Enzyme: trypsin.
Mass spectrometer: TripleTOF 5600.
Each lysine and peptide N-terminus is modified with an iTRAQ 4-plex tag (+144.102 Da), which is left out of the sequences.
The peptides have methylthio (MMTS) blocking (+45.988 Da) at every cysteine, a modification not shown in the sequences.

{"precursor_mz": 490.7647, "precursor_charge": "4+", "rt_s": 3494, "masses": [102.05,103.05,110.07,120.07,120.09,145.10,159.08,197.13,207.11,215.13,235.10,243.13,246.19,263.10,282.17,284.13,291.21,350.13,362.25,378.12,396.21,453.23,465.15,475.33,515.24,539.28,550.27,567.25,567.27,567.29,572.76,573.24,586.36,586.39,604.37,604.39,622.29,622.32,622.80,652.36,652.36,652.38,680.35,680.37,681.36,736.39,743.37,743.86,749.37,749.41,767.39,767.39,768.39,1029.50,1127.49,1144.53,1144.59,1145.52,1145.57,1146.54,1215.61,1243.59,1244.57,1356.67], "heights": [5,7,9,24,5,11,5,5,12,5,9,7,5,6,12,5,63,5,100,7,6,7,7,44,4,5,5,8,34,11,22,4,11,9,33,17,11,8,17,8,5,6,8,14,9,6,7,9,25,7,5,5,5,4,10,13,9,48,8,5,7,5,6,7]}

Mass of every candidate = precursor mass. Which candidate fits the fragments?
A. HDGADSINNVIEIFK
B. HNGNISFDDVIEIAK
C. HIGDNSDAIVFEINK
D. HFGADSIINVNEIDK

B, i.e. HNGNISFDDVIEIAK.

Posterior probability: 0.99
Labelled peaks:
291.21: y1
362.25: y2
475.33: y3
604.37: y4
282.17: b1
396.21: b2
453.23: b3
567.27: b4
680.35: b5
767.39: b6
1029.50: b8
515.24: b8^2
1144.53: b9
572.76: b9^2
1243.59: b10
622.29: b10^2
1356.67: b11
743.37: b12^2
749.37: b6-18
1127.49: b9-17
539.28: a4
350.13: internal-SFD
622.80: b10^2 M+1
768.39: b6 M+1